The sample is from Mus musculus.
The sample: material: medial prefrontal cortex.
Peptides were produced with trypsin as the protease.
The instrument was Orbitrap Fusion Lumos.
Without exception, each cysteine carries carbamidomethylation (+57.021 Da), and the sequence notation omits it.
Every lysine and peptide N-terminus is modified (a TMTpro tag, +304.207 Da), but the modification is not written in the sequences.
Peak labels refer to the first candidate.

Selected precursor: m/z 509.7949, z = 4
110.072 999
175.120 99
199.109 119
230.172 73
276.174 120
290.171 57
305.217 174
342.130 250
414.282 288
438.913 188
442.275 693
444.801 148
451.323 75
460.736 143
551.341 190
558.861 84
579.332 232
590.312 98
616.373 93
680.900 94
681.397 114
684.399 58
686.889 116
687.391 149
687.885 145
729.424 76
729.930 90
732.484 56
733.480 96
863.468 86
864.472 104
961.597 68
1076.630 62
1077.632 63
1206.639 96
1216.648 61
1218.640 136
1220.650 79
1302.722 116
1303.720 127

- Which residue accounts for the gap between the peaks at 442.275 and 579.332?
  Subtraction gives 137.057, which matches the residue mass of histidine (H) (137.059).

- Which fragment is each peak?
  {"y1 +K": 451.323, "y5^2": 444.801, "y7^2 +VE": 558.861, "y8^2 +D": 616.373, "y9^2 +E": 680.900, "y10^2 +P": 729.424, "b1 +H": 442.275, "b2 +H": 579.332, "b2^2": 290.171, "b5^2 +PED": 460.736, "a1": 414.282, "a2": 551.341, "int(PED)": 342.130, "immonium H": 110.072, "whole tag": 305.217, "y9^2 M+1": 681.397, "y10^2 M+1": 729.930}

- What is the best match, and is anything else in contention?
  1. HHPEDVEPALRK (99%)